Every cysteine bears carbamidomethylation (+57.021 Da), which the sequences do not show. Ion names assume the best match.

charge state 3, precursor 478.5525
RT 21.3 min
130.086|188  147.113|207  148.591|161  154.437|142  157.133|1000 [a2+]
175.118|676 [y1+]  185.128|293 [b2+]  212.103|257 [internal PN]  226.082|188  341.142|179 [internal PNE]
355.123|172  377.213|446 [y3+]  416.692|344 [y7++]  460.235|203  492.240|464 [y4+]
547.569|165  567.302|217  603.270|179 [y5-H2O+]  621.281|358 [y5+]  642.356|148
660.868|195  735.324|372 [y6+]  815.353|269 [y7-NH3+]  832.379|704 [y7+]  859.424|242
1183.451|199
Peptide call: AIENSSPNEDTTR
Estimated probability: 99%
Modified residues: none
Chemical formula: C56H92N18O26
Calculated monoisotopic mass: 1432.6430 Da
Precursor mass error: -5.1 ppm
Explained intensity: 70%
Bonds covered: 7 of 12
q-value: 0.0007
Protein's organism: Nitrososphaera viennensis

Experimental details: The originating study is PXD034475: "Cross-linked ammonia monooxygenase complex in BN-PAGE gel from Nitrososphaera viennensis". The sample analysed here came from Nitrososphaera viennensis EN76. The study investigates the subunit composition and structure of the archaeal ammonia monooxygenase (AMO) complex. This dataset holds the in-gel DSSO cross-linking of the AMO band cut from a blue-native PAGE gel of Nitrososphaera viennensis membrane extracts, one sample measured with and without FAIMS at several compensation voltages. The sample: strain: EN76; material: membrane protein complex (ammonia monooxygenase band); treatment: DSSO cross-linking; medium: freshwater medium with ammonium chloride and pyruvate, continuous culture; extract: DDM membrane extract, BN-PAGE band 7. Digestion enzyme: trypsin. Spectra were acquired by HCD fragmentation; the instrument was Q Exactive HF.